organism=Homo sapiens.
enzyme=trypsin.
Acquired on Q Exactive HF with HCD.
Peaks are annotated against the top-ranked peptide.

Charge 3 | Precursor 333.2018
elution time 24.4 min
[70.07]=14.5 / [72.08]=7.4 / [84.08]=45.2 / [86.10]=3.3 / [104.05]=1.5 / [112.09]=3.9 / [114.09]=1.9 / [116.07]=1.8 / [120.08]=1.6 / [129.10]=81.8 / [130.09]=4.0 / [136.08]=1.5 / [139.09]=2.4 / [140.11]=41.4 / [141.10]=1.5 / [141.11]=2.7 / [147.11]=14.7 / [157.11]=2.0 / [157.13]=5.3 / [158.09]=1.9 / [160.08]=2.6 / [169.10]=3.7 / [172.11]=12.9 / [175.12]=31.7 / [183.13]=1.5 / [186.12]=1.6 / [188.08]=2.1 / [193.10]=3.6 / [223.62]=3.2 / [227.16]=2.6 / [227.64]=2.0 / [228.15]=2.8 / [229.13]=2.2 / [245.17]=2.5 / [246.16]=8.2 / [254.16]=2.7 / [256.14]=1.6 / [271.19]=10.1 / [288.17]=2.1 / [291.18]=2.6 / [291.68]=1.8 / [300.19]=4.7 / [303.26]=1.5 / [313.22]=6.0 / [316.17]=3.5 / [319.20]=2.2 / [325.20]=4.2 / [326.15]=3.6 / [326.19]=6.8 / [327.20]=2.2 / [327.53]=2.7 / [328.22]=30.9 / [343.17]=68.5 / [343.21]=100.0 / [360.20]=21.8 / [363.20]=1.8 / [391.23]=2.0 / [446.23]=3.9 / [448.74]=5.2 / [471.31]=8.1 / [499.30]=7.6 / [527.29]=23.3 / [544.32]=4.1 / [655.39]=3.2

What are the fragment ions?
y1	175.12
y2	246.16
y3	343.21
y3^2+	172.11
y4	471.31
y5^2+	328.22
b2	228.15
b3	343.17
b4	527.29
b5	655.39
y1-H2O	157.11
y1-NH3	158.09
y2-NH3	229.13
y3-H2O	325.20
y3-NH3	326.19
y4-NH3^2+	227.64
b3-NH3	326.15
b5-H2O^2+	319.20
precursor-H2O^3+	327.20
precursor-NH3^3+	327.53
precursor^2+	499.30
internal PA-CO	141.10
internal PA	169.10
internal K(+56.03)K	313.22
immonium P	70.07
immonium K-NH3	84.08
immonium R-NH3	112.09

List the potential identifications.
{"RADK(+56.03)KPAR": 0.90}